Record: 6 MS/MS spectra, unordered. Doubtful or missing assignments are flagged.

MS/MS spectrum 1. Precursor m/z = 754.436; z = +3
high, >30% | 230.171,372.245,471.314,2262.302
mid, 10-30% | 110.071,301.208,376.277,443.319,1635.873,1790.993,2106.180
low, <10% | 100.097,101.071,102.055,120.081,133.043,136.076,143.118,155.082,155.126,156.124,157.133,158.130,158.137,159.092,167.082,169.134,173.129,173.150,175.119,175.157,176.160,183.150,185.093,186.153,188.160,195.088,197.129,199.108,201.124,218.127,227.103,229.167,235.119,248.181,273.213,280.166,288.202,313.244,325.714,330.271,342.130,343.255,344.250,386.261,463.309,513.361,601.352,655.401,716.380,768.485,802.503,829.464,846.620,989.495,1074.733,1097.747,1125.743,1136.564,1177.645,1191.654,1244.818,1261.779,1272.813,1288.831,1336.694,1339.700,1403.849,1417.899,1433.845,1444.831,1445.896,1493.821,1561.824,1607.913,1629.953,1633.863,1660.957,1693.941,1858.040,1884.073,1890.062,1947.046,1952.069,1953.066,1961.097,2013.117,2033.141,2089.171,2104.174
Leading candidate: (+229.16)-AAVPSIK(+229.16)FC(+57.02)LDN(-17.03)GAK(+229.16)
Estimated probability: 0.70
Fragment matches: whole tag = 230.171, b(2) = 372.245, b(3) = 471.314, y(12) = 1790.993, b(1) = 301.208, y(1) = 376.277, a(3) = 443.319, y(4) = 601.352, a(1) = 273.213, y(8) = 1136.564, a(2) = 344.250, imm(F) = 120.081, y(7) = 989.495, y(5) = 716.380, y(9) = 1493.821, b(7) = 1125.743, y(6) = 829.464, y(13) = 1890.062, b(11) = 1660.957, b(5) = 655.401, y(14) = 1961.097, a(8) = 1244.818, imm(C(cam)) = 133.043, int PSIK(+229.16)F = 802.503, b(6) = 768.485, b(8) = 1272.813, a(7) = 1097.747, y(11) = 1693.941

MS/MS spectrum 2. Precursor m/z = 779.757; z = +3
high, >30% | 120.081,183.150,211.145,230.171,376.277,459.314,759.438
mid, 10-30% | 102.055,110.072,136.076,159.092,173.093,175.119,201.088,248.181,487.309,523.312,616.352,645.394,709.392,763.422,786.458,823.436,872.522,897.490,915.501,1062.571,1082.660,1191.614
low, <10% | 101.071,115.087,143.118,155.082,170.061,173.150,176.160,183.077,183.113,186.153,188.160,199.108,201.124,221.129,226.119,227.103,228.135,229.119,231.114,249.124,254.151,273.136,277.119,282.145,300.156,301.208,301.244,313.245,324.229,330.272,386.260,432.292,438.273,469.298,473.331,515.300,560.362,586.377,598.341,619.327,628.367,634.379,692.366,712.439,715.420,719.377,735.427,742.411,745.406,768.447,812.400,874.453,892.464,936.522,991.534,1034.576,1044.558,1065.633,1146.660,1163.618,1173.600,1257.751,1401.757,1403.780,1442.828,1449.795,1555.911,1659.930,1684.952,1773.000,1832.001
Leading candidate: EAVEK(+229.16)EFEPLLNWM(+15.99)K(+229.16)
Estimated probability: 0.99
Mods: a TMT 6/10/11-plex tag on K5, oxidation on M14 and a TMT 6/10/11-plex tag on K15 | Explained intensity: 60% | Cleavages seen: 11 of 14 | Protein's organism: Homo sapiens
Fragment matches: whole tag = 230.171, y(1) = 376.277, y(2)-CH4SO = 459.314, imm(F) = 120.081, y(4)-CH4SO = 759.438, y(2) = 523.312, y(3)-CH4SO = 645.394, b(2) = 201.088, b(8) = 1191.614, imm(W) = 159.092, y(3) = 709.392, a(1) = 102.055, b(6) = 915.501, b(7) = 1062.571, b(5) = 786.458, a(2) = 173.093, y(4) = 823.436, y(5)-CH4SO = 872.522, int EK(+229.16)E = 616.352, y(7)-CH4SO = 1082.660, b(6)-H2O = 897.490, int EK(+229.16)EF = 763.422, b(5)-H2O = 768.447, int VEK(+229.16) = 586.377, a(8) = 1163.618, a(7) = 1034.576, b(2)-H2O = 183.077, b(10) = 1401.757, b(3)-H2O = 282.145, y(7) = 1146.660, int VEK(+229.16)E = 715.420, int PLL = 324.229, b(8)-H2O = 1173.600, y(3)-NH3 = 692.366, y(5) = 936.522, int PLLN = 438.273, b(3) = 300.156, b(7)-H2O = 1044.558, int K(+229.16)EF = 634.379, int EK(+229.16)E-H2O = 598.341

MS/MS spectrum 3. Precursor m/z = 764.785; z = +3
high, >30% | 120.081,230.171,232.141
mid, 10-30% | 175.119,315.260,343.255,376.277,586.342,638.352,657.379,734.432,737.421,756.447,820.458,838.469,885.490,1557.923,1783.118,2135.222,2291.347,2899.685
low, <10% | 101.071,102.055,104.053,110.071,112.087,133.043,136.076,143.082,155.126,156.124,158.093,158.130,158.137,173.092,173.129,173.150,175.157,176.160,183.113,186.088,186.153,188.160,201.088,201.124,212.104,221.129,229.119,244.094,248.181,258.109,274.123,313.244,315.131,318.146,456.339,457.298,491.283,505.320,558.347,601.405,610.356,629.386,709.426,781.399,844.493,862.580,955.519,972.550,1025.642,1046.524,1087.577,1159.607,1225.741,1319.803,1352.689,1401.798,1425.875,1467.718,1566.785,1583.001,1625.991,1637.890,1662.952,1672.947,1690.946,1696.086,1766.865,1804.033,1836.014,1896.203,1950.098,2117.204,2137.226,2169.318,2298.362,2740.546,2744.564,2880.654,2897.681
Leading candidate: (+229.16)-LIYDLK(+229.16)DQGGELLSLR with an M+1 precursor
Estimated probability: 0.99
Mods: a TMT 6/10/11-plex tag on the N-terminus and a TMT 6/10/11-plex tag on K6 | Explained intensity: 34% | Cleavages seen: 10 of 15 | Protein's organism: Homo sapiens
Fragment matches: whole tag = 230.171, prec = 2291.347, b(1) = 343.255, y(1) = 175.119, a(1) = 315.260, y(12) = 1557.923, b(4) = 734.432, b(11) = 1690.946, b(7) = 1319.803, y(9) = 972.550, imm(E) = 102.055, b(2) = 456.339, y(9)-NH3 = 955.519, y(1)-NH3 = 158.093, imm(Y) = 136.076, b(12) = 1804.033, imm(R-NH3) = 112.087, y(14) = 1836.014, y(5) = 601.405, a(11) = 1662.952, imm(Q) = 101.071, y(13) = 1672.947, y(10) = 1087.577, y(8) = 844.493

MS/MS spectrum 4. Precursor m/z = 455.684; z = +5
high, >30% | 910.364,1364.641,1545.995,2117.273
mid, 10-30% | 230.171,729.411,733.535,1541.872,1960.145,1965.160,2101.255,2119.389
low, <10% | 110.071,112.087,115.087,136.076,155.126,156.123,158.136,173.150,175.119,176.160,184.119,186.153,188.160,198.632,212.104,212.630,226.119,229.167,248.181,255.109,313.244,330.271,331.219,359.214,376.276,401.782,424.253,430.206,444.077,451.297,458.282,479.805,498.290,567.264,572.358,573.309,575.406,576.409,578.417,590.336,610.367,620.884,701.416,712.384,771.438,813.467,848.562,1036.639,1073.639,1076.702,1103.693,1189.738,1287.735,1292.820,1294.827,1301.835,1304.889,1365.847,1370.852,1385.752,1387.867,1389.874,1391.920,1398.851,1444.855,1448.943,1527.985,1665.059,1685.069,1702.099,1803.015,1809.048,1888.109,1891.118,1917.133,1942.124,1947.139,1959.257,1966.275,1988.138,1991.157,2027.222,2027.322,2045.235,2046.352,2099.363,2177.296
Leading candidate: (+229.16)-EVDRPGSK(+229.16)VN(+0.98)K(+229.16)K(+229.16)
Estimated probability: 0.99
Mods: a TMT 6/10/11-plex tag on the N-terminus, a TMT 6/10/11-plex tag on K8, deamidation on N10, a TMT 6/10/11-plex tag on K11 and a TMT 6/10/11-plex tag on K12 | Explained intensity: 31% | Cleavages seen: 10 of 11 | Protein's organism: Homo sapiens
Fragment matches: y(8) = 1545.995, whole tag = 230.171, b(10) = 1541.872, y(2) = 733.535, b(4) = 729.411, b(3) = 573.309, y(7) = 1448.943, y(9) = 1702.099, b(1) = 359.214, b(2) = 458.282, y(1) = 376.276, y(3) = 848.562, a(4) = 701.416, imm(R-NH3) = 112.087, int PGSK(+229.16)VN(+0.98) = 813.467, y(9)-NH3 = 1685.069, int K(+229.16)VN(+0.98) = 572.358, y(6) = 1391.920, a(1) = 331.219, b(4)-NH3 = 712.384, y(5) = 1304.889, y(8)-H2O = 1527.985, b(10)++ = 771.438

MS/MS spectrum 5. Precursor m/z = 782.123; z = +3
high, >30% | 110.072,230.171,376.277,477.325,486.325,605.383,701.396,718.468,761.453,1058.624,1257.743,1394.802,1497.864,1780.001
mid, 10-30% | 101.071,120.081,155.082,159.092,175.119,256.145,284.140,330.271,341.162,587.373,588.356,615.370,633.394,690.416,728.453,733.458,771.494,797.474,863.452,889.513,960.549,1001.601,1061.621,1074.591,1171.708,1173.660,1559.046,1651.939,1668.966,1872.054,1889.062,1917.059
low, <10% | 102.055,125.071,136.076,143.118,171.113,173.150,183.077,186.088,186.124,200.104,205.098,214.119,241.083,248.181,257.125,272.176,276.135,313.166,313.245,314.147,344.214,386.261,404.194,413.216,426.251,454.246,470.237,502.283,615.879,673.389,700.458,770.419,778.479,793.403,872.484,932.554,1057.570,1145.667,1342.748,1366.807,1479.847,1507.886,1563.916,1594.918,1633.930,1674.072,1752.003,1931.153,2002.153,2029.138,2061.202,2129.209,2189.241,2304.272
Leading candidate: K(+229.16)QFGAQANVIGPWIQTK(+229.16)
Estimated probability: 0.99
Mods: a TMT 6/10/11-plex tag on K1 and a TMT 6/10/11-plex tag on K17 | Explained intensity: 46% | Cleavages seen: 14 of 16 | Protein's organism: Homo sapiens
Fragment matches: whole tag = 230.171, y(3) = 605.383, y(2) = 477.325, b(5) = 761.453, y(1) = 376.277, b(2) = 486.325, y(7) = 1058.624, y(4) = 718.468, y(6) = 1001.601, b(7) = 960.549, int GPW = 341.162, b(9) = 1173.660, b(6) = 889.513, b(8) = 1074.591, b(4) = 690.416, imm(F) = 120.081, imm(W) = 159.092, b(3) = 633.394, imm(Q) = 101.071, a(5) = 733.458, y(3)-H2O = 587.373, y(8) = 1171.708, y(3)-NH3 = 588.356, a(1) = 330.271, y(10)-H2O = 1366.807, int GAQ = 257.125, int QAN = 314.147, int QFGA = 404.194, a(9) = 1145.667, int FGA = 276.135, int IGPW = 454.246, b(6)-NH3 = 872.484, int QANV = 413.216, b(4)-NH3 = 673.389, a(7) = 932.554, b(8)-NH3 = 1057.570, y(4)-H2O = 700.458

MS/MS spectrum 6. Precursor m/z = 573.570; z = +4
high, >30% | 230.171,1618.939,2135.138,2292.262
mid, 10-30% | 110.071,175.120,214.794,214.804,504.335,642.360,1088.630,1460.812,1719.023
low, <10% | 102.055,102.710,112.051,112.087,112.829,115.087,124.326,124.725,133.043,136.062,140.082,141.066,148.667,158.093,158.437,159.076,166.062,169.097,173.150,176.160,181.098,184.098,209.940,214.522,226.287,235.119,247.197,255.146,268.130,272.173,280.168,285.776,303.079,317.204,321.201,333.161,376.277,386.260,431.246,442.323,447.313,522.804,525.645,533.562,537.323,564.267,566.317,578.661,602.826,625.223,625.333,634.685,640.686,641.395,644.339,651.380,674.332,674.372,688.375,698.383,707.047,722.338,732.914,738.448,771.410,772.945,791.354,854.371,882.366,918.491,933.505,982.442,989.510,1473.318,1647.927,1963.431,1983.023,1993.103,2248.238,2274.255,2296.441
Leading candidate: (+229.16)-SNQN(+0.98)GK(+229.16)DSK(+229.16)PSSTPR
Estimated probability: 0.90
Mods: a TMT 6/10/11-plex tag on the N-terminus, deamidation on N4, a TMT 6/10/11-plex tag on K6 and a TMT 6/10/11-plex tag on K9 | Explained intensity: 15% | Cleavages seen: 6 of 14 | Protein's organism: Homo sapiens
Fragment matches: whole tag = 230.171, y(1) = 175.120, y(6) = 644.339, b(4) = 674.332, b(9) = 1647.927, y(2)-NH3 = 255.146, y(2) = 272.173, y(1)-NH3 = 158.093, imm(R-NH3) = 112.087, b(2) = 431.246, b(1) = 317.204

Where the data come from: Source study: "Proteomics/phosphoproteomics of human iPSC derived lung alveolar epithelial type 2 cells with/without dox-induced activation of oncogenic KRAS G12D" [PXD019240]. Sampled organism(s): Homo sapiens. Proteins were proteolysed with trypsin. The data come from Q Exactive HF-X. The software merged each recognised isotope cluster into one peak at charge 1.